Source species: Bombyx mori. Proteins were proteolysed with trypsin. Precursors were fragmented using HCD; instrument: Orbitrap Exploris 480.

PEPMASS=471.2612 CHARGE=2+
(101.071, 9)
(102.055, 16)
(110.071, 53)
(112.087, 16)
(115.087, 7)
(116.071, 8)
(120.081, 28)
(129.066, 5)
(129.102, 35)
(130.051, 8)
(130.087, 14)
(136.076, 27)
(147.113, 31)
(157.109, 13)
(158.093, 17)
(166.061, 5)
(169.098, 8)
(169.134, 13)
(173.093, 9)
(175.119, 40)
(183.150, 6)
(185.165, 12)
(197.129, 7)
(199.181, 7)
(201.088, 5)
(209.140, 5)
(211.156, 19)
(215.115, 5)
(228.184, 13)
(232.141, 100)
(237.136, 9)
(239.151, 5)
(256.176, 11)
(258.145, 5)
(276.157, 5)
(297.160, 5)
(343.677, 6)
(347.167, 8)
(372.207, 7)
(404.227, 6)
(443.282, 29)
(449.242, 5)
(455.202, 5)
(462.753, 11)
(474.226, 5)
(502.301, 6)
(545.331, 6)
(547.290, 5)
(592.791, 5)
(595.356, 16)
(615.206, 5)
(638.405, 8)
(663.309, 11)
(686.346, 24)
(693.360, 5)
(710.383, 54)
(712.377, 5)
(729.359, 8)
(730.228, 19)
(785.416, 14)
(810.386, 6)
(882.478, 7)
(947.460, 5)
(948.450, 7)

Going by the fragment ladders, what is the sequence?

For precursor m/z 471.2612 and charge 2+: neutral mass 940.508 Da.

With water plus a proton (19.018) as the starting point, the y ladder from the C-terminus reads:
y1 175.119: +156.101 = R
y2 232.141: +57.022 = G
y3 347.167: +115.026 = tentatively D
y ion 686.346: +339.179 = a gap of unknown composition
y ion 785.416: +99.070 = V
MH+ minus the last y ion: 156.10 = R

Stepping through the b ions from the N-terminus, beginning from a proton (1.007):
b2 256.176: +255.169 = possibly R + V (order not shown)
b ion 595.356: +339.180 = a gap of unknown composition
b ion 710.383: +115.027 = tentatively D
From the end of the b ladder to the whole peptide (MH+, less water): 213.12 = possibly G + R, or N + V (order not shown)

These steps get as far as RV<339.180><115.027>GR, leaving the gaps open.

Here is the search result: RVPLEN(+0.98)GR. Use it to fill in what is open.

Gap 339.180 -> PLE (339.179)
Gap 115.027 -> N(+0.98) (115.027)
Total: 940.509 Da calculated, 940.508 Da from the precursor.

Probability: 99%
Annotation:
- y1, 175.119
- y2, 232.141
- y3, 347.167
- y6, 686.346
- y6²⁺, 343.677
- y7, 785.416
- b2, 256.176
- b5, 595.356
- b6, 710.383
- y1-H2O, 157.109
- y1-NH3, 158.093
- y2-NH3, 215.115
- b2-NH3, 239.151
- b6-NH3, 693.360
- a2, 228.184
- prec-NH3²⁺, 462.753
- immonium E, 102.055
- immonium R-NH3, 112.087